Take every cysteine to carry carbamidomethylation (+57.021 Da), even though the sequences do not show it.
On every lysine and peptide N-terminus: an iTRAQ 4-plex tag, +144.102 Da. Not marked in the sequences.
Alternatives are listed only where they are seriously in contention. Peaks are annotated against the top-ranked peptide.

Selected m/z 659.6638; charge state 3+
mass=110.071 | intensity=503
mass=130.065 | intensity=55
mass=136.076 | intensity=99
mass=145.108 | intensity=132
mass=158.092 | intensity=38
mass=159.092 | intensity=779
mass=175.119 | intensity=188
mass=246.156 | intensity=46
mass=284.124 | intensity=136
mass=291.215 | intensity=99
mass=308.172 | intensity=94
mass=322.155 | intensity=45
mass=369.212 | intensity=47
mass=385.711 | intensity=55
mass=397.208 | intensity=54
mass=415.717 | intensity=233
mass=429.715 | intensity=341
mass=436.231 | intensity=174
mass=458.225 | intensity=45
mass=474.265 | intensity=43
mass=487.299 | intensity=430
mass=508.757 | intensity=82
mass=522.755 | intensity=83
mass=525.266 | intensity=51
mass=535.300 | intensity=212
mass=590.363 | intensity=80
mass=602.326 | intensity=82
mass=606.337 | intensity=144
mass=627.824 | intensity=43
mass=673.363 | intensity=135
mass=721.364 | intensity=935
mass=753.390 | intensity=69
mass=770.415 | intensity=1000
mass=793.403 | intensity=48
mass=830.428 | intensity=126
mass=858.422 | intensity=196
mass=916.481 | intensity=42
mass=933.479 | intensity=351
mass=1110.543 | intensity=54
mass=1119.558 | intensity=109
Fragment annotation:
* 175.119 = y1
* 246.156 = y2
* 487.299 = y4
* 602.326 = y5
* 673.363 = y6
* 770.415 = y7
* 385.711 = y7++
* 933.479 = y8
* 1119.558 = y9
* 308.172 = b1
* 436.231 = b2
* 535.300 = b3
* 606.337 = b4
* 721.364 = b5
* 858.422 = b6
* 429.715 = b6++
* 522.755 = b7++
* 158.092 = y1-NH3
* 753.390 = y7-NH3
* 830.428 = a6
* 284.124 = int. PAD
* 397.208 = int. PADL
* 525.266 = int. PADLQ
* 110.071 = imm H
* 136.076 = imm Y
* 159.092 = imm W
* 145.108 = tag ion
Call: YQVADHWYPADLQAR - secure
PTMs: only the fixed ones | Elemental formula: C88[13C]3H129N24[15N]O25 | Monoisotopic mass: 1975.9662 Da | Intensity explained: 88% | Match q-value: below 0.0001 | Protein match: Glutathione S-transferase theta-2 (Gstt2, Q61133) | Neutral mass: 1975.970 Da | Order not shown by the fragments: L12-Q13

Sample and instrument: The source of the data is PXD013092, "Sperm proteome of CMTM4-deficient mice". Biological source: Mus musculus. Experimental condition: material: sperm; itraq mix: Cmtm4 knockout and wild type. For digestion, trypsin was used. These spectra were measured on Q Exactive.